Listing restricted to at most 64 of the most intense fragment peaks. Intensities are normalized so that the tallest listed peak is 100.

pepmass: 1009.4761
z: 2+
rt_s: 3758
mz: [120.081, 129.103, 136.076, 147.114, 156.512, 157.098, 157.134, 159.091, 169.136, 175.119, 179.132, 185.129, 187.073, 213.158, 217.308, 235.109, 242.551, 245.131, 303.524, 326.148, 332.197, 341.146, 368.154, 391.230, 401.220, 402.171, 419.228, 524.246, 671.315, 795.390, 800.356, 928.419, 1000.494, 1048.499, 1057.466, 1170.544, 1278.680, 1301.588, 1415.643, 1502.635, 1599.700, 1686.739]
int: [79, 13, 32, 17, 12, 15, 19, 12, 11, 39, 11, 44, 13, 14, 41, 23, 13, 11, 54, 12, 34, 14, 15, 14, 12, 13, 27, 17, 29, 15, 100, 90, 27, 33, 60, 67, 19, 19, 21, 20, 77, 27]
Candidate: LAFSPSNMLEGAEFSFDR, 0.99
PTMs: none
Formula: C90H132N22O29S
Calculated mass: 2016.9251 Da
Precursor mass error: +6.2 ppm
Source protein: catalase (DFP98_13060, A0A3D9IFL3)
Neutral mass: 2016.938 Da
Residues whose order the peaks leave open: L1-A2, P5-S6, G11-A12, S15-D17
Fragment assignments: F immonium = 120.08; a2 = 157.13; y1 = 175.12; b2 = 185.13; int(EG) = 187.07; int(FS) = 235.11; int(ML) = 245.13; b3 = 332.20; b4-H2O = 401.22; b4 = 419.23; y4 = 524.25; y5 = 671.32; y6 = 800.36; y8 = 928.42; y9 = 1057.47; y10 = 1170.54; y11 = 1301.59; y12 = 1415.64; y14 = 1599.70; y15 = 1686.74

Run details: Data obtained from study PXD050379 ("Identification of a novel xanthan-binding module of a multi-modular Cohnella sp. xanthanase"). The origin of the sample is Cohnella sp. Experimental condition: strain: 56 VKM B-36720; genome: JAZDQE000000000; material: culture supernatant (secretome); extract: in-gel tryptic digest. Protease: trypsin. Instrument: Q Exactive HF, HCD.